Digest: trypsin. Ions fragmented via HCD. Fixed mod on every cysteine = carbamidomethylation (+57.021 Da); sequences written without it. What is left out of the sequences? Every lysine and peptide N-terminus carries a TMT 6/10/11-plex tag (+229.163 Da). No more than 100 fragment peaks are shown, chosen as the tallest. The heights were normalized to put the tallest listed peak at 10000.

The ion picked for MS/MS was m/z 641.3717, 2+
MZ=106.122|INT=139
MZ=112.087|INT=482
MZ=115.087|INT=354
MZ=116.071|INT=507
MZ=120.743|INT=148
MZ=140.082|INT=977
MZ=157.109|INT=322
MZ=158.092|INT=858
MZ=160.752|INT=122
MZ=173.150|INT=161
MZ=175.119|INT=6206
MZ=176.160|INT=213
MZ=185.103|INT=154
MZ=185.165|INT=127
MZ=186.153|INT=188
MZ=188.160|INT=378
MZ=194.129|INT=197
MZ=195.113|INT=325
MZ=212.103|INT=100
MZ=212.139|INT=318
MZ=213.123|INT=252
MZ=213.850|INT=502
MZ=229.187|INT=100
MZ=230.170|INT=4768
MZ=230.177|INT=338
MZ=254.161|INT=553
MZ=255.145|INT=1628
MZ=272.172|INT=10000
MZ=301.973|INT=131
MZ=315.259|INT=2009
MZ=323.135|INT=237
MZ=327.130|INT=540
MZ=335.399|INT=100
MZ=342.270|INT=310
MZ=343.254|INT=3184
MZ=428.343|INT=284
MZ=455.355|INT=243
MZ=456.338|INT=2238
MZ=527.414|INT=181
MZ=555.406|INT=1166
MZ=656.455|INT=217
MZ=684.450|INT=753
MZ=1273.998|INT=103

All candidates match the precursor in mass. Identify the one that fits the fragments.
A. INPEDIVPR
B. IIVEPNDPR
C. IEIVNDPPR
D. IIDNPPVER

Answer: B, IIVEPNDPR. How many b and y ions match? 3 for A, 6 for B, 4 for C and 3 for D.

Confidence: 0.99
Fragment ions:
175.119,y1
272.172,y2
343.254,b1
456.338,b2
555.406,b3
684.450,b4
157.109,y1-H2O
158.092,y1-NH3
254.161,y2-H2O
255.145,y2-NH3
315.259,a1
428.343,a2
527.414,a3
656.455,a4
212.103,internal PN
327.130,internal PND
112.087,imm(R-NH3)
230.170,cleaved tag